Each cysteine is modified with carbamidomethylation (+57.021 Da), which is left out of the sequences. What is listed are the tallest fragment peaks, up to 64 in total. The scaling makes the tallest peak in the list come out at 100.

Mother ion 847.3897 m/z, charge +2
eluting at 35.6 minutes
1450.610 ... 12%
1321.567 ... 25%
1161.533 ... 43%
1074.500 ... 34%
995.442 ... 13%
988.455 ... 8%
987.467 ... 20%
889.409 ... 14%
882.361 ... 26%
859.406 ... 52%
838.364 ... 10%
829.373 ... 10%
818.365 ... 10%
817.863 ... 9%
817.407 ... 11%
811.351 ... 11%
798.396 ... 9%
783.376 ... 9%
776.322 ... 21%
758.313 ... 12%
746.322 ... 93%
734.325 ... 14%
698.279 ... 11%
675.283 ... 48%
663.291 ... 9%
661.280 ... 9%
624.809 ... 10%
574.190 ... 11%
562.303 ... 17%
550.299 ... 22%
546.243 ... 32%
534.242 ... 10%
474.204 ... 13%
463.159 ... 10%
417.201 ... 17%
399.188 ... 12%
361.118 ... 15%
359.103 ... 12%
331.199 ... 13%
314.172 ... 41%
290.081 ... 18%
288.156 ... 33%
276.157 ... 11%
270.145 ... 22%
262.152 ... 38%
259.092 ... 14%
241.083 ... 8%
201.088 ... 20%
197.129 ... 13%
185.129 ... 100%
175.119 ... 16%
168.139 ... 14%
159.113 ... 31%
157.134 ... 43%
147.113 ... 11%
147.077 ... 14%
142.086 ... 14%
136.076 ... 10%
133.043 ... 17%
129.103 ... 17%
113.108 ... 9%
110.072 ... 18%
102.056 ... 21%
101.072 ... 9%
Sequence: IAECSSQLAEEEEKA
Confidence: medium, 70%
Next best: none of these - very low, 30%
Peak identities:
101.072,Q immonium
102.056,E immonium
133.043,C(cam) immonium
157.134,a2
185.129,b2
314.172,b3
361.118,AEC internal
463.159,CSSQ internal
474.204,b4
734.325,y6
746.322,y13-H2O²⁺
758.313,b7-H2O
776.322,b7
889.409,b8

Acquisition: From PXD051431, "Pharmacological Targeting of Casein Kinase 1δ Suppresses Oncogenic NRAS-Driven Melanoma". The sample was sourced from Homo sapiens. The sample: strain: SK-MEL-103; material: cells; treatment: bait: FLAG-S-NRAS Q61R; extract: tandem affinity purification (anti-FLAG then S-protein). The peptides result from digestion with trypsin. For these measurements the instrument was Q Exactive and fragmentation was done by HCD.